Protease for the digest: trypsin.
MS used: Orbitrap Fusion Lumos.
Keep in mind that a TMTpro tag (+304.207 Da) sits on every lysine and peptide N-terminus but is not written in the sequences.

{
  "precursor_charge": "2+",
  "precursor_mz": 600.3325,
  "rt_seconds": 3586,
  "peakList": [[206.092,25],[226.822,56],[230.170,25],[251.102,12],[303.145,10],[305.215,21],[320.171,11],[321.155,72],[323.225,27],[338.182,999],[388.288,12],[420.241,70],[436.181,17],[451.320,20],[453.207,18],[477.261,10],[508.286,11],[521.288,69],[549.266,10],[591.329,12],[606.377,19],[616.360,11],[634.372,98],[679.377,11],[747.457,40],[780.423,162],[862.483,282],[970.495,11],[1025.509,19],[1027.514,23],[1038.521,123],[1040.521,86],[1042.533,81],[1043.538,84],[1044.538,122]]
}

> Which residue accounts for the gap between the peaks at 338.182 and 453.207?
The difference is 115.025, which corresponds to aspartate (D), residue mass 115.027.

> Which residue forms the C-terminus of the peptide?
Residue: arginine (R).

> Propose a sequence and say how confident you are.
DTLLDYR
Confidence in the match: near certain, 99%

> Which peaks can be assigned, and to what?
305.22 cleaved tag
320.17 y2-H2O
321.16 y2-NH3
338.18 y2
420.24 b1
436.18 y3-NH3
453.21 y3
521.29 b2
549.27 y4-NH3
591.33 p-H2O(2+)
606.38 a3
616.36 b3-H2O
634.37 b3
679.38 y5
747.46 b4
780.42 y6
862.48 b5

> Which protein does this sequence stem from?
HemG protein (hemG, Q6MHT4), residues 337 to 343.

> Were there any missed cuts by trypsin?
The peptide contains none.